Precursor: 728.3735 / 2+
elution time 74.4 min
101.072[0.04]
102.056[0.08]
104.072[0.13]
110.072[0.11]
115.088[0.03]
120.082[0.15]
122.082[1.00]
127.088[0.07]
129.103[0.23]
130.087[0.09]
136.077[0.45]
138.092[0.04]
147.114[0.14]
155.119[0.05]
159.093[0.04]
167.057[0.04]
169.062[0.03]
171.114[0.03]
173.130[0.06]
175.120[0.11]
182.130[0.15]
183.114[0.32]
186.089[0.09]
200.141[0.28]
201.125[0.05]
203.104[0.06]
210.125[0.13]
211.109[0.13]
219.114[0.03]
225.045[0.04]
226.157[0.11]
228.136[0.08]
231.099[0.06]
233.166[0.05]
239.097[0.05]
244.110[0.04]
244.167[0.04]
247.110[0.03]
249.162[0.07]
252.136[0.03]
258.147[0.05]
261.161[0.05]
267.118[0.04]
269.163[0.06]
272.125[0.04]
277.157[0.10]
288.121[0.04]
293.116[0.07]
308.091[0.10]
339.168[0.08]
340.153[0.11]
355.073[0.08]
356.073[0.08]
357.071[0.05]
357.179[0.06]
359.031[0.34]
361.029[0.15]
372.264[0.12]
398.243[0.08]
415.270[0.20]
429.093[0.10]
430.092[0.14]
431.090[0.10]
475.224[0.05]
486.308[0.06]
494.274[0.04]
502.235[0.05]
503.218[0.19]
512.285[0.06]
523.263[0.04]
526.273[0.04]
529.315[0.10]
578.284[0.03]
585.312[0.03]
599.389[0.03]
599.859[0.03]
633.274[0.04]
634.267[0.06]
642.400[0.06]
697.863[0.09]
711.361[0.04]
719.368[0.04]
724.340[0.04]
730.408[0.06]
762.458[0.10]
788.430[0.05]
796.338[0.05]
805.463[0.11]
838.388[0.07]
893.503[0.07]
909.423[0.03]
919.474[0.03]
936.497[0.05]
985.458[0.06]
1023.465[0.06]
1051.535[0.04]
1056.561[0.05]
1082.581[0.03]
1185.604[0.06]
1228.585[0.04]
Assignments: 147.114 y1 +K, 415.270 y3 +PK[Carbamyl], 529.315 y4 +N, 642.400 y5 +I, 805.463 y6 +Y, 936.497 y7 +M, 228.136 b2 +QV, 357.179 b3 +E, 129.103 y1-H2O, 130.087 y1-NH3, 398.243 y3-NH3, 512.285 y4-NH3, 788.430 y6-NH3, 919.474 y7-NH3, 210.125 b2-H2O, 211.109 b2-NH3, 339.168 b3-H2O, 340.153 b3-NH3, 502.235 b4-H2O, 503.218 b4-NH3, 633.274 b5-H2O, 634.267 b5-NH3, 796.338 b6-H2O, 909.423 b7-H2O, 1023.465 b8-H2O, 101.072 a1, 200.141 a2, 719.368 precursor-H2O^2+, 102.056 immonium E, 136.077 immonium Y
Plausible peptides:
#1 QVEYMYINPK[Carbamyl]K - fairly confident, 90%
Backbone bonds with an ion: 8 of 10 | Residues whose order the peaks leave open: Q1-V2, P9-K10

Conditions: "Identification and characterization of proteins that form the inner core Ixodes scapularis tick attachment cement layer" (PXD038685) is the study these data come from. The study covers Ixodes scapularis and Oryctolagus cuniculus. Conditions of this sample: extract: urea protein extract, trypsin digest. The digestion used trypsin. Data acquired on Q Exactive HF.